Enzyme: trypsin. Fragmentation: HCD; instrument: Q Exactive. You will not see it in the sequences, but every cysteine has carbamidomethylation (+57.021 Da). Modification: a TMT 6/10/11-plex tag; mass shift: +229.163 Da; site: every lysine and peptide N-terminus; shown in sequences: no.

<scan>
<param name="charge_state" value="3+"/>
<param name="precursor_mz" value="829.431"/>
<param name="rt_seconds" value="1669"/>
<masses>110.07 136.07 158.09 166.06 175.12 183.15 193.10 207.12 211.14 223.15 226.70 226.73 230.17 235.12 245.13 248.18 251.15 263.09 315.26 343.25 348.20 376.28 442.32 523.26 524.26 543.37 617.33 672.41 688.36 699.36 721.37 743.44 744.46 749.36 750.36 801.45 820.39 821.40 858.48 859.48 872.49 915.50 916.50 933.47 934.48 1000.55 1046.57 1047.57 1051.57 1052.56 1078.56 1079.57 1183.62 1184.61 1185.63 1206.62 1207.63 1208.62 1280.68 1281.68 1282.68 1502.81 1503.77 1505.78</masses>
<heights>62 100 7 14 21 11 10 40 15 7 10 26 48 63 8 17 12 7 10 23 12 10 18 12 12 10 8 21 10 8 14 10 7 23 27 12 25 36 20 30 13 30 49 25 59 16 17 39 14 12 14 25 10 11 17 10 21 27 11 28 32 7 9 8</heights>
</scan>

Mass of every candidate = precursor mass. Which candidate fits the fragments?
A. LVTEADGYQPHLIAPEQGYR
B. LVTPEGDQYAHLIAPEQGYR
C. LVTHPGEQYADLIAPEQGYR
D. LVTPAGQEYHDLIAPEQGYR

Candidate A, LVTEADGYQPHLIAPEQGYR. b and y ions with a match: 17 for A, 10 for B, 9 for C and 9 for D.

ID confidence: 0.99
Peak annotations: 110.07: immonium H, 136.07: immonium Y, 158.09: y1-17, 175.12: y1, 230.17: cleaved tag, 315.26: a1, 343.25: b1, 348.20: int. PHL, 442.32: b2, 523.26: y4, 543.37: b3, 672.41: b4, 743.44: b5, 744.46: b5 iso1, 749.36: y6, 820.39: y7, 858.48: b6, 915.50: b7, 933.47: y8, 1046.57: y9, 1078.56: b8, 1183.62: y10, 1184.61: y10 iso1, 1206.62: b9, 1280.68: y11